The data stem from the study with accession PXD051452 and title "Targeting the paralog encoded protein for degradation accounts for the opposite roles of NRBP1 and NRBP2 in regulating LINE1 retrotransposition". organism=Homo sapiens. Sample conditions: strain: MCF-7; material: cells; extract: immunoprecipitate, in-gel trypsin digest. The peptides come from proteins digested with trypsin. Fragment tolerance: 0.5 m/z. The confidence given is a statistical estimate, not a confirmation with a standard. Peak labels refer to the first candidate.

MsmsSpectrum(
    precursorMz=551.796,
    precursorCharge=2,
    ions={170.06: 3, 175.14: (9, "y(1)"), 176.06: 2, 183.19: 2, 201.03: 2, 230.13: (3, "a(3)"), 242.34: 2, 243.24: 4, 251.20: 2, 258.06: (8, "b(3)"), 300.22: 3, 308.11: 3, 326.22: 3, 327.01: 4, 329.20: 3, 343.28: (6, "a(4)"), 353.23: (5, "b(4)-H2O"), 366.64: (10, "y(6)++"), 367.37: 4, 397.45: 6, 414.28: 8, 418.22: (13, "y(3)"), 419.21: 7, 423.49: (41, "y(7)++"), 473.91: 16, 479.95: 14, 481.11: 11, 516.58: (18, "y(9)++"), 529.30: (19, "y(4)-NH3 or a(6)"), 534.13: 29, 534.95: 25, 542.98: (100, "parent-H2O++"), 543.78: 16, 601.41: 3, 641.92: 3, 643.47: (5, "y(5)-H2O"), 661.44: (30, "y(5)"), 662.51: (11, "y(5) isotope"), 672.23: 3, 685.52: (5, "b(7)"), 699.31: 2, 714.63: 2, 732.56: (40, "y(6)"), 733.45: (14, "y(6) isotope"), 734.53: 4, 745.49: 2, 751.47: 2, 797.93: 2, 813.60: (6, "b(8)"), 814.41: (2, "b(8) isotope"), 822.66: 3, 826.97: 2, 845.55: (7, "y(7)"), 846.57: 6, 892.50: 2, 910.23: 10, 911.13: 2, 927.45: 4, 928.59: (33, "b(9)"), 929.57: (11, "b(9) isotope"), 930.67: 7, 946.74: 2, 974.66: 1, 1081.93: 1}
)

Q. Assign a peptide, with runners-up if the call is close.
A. AGELADKKDR 99%

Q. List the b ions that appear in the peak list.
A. b3, b7, b8 and b9.